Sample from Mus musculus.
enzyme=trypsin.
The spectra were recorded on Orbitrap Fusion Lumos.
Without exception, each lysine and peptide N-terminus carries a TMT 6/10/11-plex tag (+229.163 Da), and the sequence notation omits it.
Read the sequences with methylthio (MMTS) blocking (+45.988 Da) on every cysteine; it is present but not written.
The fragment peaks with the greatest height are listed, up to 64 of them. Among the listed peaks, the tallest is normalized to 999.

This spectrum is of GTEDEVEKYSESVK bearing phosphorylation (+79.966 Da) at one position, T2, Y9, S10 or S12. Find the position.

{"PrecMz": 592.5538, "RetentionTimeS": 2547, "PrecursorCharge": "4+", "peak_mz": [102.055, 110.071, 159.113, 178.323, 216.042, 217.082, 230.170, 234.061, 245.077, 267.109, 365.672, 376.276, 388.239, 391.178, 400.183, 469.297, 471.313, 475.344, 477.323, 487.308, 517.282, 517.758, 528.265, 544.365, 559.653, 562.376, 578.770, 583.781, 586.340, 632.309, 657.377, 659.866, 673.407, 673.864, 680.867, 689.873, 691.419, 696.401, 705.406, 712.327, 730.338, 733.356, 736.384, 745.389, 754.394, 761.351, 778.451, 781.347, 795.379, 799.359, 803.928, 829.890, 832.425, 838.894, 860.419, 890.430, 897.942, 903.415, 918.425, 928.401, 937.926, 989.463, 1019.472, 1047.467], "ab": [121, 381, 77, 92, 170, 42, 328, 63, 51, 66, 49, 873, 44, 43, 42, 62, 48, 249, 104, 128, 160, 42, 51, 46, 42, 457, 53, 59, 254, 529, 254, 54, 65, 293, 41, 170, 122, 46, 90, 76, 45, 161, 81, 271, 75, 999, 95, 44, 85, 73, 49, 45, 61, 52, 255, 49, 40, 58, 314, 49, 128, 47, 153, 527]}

For y5 at 778.451 and b9(2+) at 795.379, Y9 gives a match and placement on S10 gives none. The site that agrees with y3 at 562.376, y4 at 691.419 and y5 at 778.451 is Y9 and not S12. Ion(s) b4 at 632.309, b8(2+) at 673.864 and b5 at 761.351: match for Y9, no match for T2. Site = Y9; peptide = GTEDEVEKY[+79.9663]SESVK.

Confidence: 98%
Fragment matches:
immonium E	102.055
immonium Y(ph)	216.042
SE internal	217.082
intact tag	230.170
ED internal	245.077
y1	376.276
b2	388.239
EK-H2O internal	469.297
y2	475.344
EK internal	487.308
b3	517.282
y3-H2O	544.365
y3	562.376
b4	632.309
y4-H2O	673.407
b8(2+)	673.864
y7-H2O(2+)	680.867
y7(2+)	689.873
y4	691.419
EKY[+79.9663]-H2O internal	712.327
EKY[+79.9663] internal	730.338
a5	733.356
y8-H2O(2+)	745.389
y8(2+)	754.394
b5	761.351
y5	778.451
b9(2+)	795.379
y9(2+)	803.928
b10-H2O(2+)	829.890
a6	832.425
b10(2+)	838.894
b6	860.419
b11(2+)	903.415
b12-H2O(2+)	937.926
b7	989.463